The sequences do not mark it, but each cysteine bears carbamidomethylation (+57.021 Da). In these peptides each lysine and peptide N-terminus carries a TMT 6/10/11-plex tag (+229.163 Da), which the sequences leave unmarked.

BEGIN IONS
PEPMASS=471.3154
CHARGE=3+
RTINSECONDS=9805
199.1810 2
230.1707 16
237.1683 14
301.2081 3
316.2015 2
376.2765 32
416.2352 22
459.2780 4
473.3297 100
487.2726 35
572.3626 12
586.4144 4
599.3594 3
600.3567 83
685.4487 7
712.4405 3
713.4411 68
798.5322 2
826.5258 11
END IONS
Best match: ADALLIIPK - high
PTMs: only the fixed ones | Chemical formula: C61[13C]8H120N12[15N]2O16 | Mass error: +2.0 ppm | Matched intensity: 98% | Bonds covered: 8 of 8 | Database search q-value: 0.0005 | Termini: one end was not made by the enzyme | Residues whose order the peaks leave open: none
Ion assignments:
* 230.1707 = intact tag
* 237.1683 = y2^2+
* 301.2081 = b1
* 376.2765 = y1
* 416.2352 = b2
* 459.2780 = a3
* 473.3297 = y2
* 487.2726 = b3
* 572.3626 = a4
* 586.4144 = y3
* 600.3567 = b4
* 685.4487 = a5
* 713.4411 = b5
* 798.5322 = a6
* 826.5258 = b6

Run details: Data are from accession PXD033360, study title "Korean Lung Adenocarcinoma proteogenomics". This one is from Homo sapiens. Experimental condition: material: lung tissue; clinical group: never-smoker lung adenocarcinoma without EGFR or ALK alteration; extract: tryptic peptides, high-pH reversed-phase fraction, global proteome; fraction: 20. Cleaved with trypsin. Instrument and fragmentation method: Q Exactive, HCD.